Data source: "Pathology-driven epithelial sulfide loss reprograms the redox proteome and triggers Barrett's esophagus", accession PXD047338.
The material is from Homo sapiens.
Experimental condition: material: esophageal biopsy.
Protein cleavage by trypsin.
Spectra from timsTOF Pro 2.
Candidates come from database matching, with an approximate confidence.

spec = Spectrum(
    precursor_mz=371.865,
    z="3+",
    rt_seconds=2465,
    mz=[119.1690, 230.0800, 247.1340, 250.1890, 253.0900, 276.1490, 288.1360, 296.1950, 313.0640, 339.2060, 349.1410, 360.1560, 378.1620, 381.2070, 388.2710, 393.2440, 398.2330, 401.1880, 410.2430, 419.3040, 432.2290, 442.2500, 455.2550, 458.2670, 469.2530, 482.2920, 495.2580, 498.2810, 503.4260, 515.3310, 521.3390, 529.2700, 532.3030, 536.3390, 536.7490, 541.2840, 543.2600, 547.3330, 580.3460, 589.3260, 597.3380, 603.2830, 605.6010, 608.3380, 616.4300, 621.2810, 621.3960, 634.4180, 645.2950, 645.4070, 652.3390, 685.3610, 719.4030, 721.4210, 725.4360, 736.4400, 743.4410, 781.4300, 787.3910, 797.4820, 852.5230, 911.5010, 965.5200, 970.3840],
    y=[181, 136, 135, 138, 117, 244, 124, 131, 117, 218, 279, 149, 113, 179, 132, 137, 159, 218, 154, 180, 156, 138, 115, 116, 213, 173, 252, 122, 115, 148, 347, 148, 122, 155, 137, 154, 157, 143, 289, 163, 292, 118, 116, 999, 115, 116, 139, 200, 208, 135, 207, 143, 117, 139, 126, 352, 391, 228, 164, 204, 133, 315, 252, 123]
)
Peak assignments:
y3 +AYK: 381.21
y4 +N: 495.26
y5 +L: 608.34
y6 +K: 736.44
y7^2 +F: 442.25
b3 +TEF: 378.16
y6-NH3: 719.40
b3-H2O: 360.16
b7-NH3: 787.39
Candidates, best first:
1) TEFKLNAYK (very likely)
Modified residues: none
Calculated monoisotopic mass: 1112.5866 Da
Share of listed intensity explained: 21%
Neutral mass: 1112.573 Da